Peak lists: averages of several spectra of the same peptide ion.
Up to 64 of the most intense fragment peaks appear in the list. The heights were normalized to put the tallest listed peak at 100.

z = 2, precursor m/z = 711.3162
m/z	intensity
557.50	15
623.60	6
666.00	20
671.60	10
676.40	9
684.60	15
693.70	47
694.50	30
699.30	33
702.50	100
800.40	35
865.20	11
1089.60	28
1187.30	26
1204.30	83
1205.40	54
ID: RNNTANESSDDAK (90%)
PTMs: none; Molecular formula: C53H88N20O26; Protein's organism: Schizosaccharomyces pombe; Order not fixed by the main ion series: R1-A5, S8-D10, A12-K13
Labelled peaks:
865.20  y8
557.50  b5
671.60  b6
800.40  b7
1089.60  b10
1204.30  b11
702.50  prec-H2O²⁺
1205.40  b11 M+1

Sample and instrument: The sample derives from Schizosaccharomyces pombe. Acquired with CID fragmentation. Low-resolution MS/MS; allow 0.5 m/z on fragment masses.